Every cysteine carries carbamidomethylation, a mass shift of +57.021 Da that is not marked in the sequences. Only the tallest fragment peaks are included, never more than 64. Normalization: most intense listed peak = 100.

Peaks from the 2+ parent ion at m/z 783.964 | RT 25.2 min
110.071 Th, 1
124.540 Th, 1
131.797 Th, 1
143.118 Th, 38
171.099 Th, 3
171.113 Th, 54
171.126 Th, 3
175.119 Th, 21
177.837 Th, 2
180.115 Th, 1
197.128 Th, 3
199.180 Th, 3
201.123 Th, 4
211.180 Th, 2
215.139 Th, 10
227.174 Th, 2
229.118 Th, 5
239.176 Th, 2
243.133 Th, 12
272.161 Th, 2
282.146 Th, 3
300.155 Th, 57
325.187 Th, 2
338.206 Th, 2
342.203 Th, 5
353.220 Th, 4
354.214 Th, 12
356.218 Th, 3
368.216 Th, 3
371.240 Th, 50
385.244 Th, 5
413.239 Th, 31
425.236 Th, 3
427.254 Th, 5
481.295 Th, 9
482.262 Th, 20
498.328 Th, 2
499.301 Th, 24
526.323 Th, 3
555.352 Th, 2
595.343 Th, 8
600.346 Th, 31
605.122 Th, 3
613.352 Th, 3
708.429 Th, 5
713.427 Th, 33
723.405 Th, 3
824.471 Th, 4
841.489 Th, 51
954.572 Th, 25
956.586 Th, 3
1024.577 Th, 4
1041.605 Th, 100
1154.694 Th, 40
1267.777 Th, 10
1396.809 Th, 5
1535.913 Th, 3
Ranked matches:
1. AVELLSLQLTQPVR, confident
Mods: none
Chemical formula: C70H123N19O21
Backbone bonds with an ion: 11 of 13
Neutral mass: 1565.913 Da
Ions assigned:
mz,ion
175.119,y1
371.240,y3
499.301,y4
600.346,y5
713.427,y6
841.489,y7
954.572,y8
1041.605,y9
1154.694,y10
1267.777,y11
1396.809,y12
171.113,b2
300.155,b3
413.239,b4
526.323,b5
613.352,b6
354.214,y3-NH3
1024.577,y9-NH3
282.146,b3-H2O
595.343,b6-H2O
708.429,b7-H2O
143.118,a2
272.161,a3
385.244,a4
498.328,a5
197.128,internal PV
199.180,internal LL-CO
201.123,internal LS
215.139,internal LT
227.174,internal LL
229.118,internal VE
243.133,internal EL
325.187,internal QPV
338.206,internal ELL-H2O
342.203,internal VEL
356.218,internal ELL

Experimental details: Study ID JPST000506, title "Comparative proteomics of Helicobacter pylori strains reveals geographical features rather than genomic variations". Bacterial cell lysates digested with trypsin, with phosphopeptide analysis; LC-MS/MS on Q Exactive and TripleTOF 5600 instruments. Recorded for this sample: organism: Helicobacter pylori. The proteins had been digested by trypsin.